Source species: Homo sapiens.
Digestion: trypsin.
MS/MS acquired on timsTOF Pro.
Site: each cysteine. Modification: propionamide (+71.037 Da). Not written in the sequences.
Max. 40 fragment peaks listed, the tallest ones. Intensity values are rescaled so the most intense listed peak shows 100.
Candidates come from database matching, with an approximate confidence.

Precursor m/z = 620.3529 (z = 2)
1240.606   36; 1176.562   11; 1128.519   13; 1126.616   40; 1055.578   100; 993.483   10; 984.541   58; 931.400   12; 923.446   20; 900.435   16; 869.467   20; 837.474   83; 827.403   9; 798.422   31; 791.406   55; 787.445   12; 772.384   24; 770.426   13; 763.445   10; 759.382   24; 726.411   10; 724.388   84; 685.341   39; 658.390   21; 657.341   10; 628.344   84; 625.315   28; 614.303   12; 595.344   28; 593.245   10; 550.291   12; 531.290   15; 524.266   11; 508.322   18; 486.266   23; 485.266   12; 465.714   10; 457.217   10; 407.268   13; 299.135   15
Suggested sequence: LAAFLESTFLK
Chance of being right: 0.99
Modified residues: none
Elemental formula: C60H94N12O16
Monoisotopic mass: 1238.6911 Da
Error: +0.1 ppm
Backbone bonds with an ion: 7 of 10
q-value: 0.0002
Protein: Nuclear receptor-binding protein 2 (NRBP2, Q9NSY0)
Protein positions: 485-495
Organism: Homo sapiens
Precursor neutral mass: 1238.691 Da
Order not shown by the fragments: S7-T8, F9-K11
Assignments: y3 (407.268), y5 (595.344), y6 (724.388), y7 (837.474), y8 (984.541), y9 (1055.578), y10 (1126.616)